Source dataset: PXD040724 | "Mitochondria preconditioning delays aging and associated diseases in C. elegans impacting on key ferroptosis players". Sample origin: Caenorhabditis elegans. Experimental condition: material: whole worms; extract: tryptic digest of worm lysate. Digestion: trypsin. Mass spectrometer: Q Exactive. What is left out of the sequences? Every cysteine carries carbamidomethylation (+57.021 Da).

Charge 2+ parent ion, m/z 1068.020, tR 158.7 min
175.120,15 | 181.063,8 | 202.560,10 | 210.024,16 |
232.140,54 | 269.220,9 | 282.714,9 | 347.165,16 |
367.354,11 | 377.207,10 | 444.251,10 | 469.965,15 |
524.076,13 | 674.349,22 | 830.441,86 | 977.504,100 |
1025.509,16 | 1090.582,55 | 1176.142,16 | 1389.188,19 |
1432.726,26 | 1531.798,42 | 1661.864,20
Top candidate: MTNQEVDNLLFGVEVVDGR (99%)
Modifications: none; Chemical formula: C91H147N25O32S; Calculated mass: 2134.0365 Da; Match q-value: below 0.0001; Protein: EF-hand domain-containing protein (mlc-7, Q69Z12); Precursor neutral mass: 2134.025 Da; Order taken from the database: M1-E5, D7-L9, G12-V13, E14-V16
Fragment matches:
m/z 175.120: y1
m/z 232.140: y2
m/z 347.165: y3
m/z 674.349: y6
m/z 830.441: y8
m/z 977.504: y9
m/z 1090.582: y10
m/z 1432.726: y13
m/z 1531.798: y14